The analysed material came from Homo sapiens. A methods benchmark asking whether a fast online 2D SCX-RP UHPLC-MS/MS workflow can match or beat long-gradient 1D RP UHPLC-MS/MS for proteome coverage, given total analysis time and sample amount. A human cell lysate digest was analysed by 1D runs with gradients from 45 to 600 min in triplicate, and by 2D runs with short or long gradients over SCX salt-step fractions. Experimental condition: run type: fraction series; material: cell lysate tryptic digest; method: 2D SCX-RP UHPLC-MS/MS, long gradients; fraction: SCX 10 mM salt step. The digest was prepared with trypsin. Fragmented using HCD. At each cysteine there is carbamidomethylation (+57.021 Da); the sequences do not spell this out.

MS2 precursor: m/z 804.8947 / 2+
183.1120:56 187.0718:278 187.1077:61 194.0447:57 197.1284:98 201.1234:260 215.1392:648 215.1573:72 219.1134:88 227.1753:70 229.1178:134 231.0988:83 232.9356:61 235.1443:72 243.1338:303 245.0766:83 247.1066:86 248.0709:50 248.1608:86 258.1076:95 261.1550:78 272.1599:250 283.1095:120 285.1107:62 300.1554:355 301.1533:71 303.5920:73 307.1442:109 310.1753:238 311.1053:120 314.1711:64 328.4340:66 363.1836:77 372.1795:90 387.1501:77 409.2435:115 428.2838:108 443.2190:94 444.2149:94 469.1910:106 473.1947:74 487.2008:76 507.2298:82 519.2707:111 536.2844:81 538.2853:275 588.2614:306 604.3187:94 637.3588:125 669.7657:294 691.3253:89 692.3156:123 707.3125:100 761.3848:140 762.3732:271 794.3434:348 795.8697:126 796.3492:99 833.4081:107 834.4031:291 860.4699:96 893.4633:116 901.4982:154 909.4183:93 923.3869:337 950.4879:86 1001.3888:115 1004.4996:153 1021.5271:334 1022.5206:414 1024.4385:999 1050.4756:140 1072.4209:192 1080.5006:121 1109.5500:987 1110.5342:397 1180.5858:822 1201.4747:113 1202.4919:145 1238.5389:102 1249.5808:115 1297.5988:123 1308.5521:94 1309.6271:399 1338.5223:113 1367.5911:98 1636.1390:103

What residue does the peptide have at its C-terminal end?
K = lysine.

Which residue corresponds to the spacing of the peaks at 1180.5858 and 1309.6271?
Measured gap 129.0413 versus residue mass 129.0426: a match to glutamate (E).

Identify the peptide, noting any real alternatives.
GELEASQ(+0.98)QQVEVYK
Probability: 90%
Also possible: GELEASQQ(+0.98)QVEVYK (prob. 5%)
The peaks do not settle the modification site.

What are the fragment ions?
[(187.0718, "b2"), (272.1599, "a3"), (300.1554, "b3"), (310.1753, "y2"), (314.1711, "internal-LEA"), (372.1795, "internal-ELE"), (409.2435, "y3"), (538.2853, "y4"), (637.3588, "y5"), (893.4633, "y7"), (1004.4996, "y8-H2O"), (1022.5206, "y8"), (1109.5500, "y9"), (1180.5858, "y10"), (1309.6271, "y11")]

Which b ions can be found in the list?
b2 and b3.

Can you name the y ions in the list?
y2, y3, y4, y5, y7, y8, y9, y10 and y11.